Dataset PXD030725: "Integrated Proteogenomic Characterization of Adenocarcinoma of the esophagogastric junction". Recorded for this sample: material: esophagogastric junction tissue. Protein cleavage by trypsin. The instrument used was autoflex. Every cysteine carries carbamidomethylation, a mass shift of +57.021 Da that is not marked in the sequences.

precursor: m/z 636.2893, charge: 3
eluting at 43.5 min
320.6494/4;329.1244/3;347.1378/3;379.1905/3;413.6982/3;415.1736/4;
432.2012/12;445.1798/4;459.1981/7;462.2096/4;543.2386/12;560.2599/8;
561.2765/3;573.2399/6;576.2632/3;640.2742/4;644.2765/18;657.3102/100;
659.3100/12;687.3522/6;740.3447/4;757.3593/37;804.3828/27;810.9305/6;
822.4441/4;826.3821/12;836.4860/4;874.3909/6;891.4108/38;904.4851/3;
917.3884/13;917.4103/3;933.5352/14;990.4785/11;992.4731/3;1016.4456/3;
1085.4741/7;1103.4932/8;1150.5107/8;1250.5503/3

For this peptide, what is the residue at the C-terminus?
That is arginine (R).

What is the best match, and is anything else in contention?
SHYGQALCVSFPQPCR (0.99)

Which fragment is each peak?
y5-17^2: 320.65
CVS-18 internal: 329.12
CVS internal: 347.14
y3-17: 415.17
y3: 432.20
b4: 445.18
b8^2: 459.20
y4-17: 543.24
y4: 560.26
b5: 573.24
b6: 644.28
y5: 657.31
y11-17^2: 659.31
b7: 757.36
y6: 804.38
y7-17: 874.39
y7: 891.41
b8: 917.39
y8: 990.48
b10-18: 1085.47
b10: 1103.49
y9: 1150.51
b11: 1250.55

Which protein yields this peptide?
Aminopeptidase B (RNPEP, Q9H4A4), residues 116 to 131.

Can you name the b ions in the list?
b4, b5, b6, b7, b8, b10 and b11.

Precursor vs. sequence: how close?
The m/z should be 636.2944 in theory, so the error is -8.0 ppm.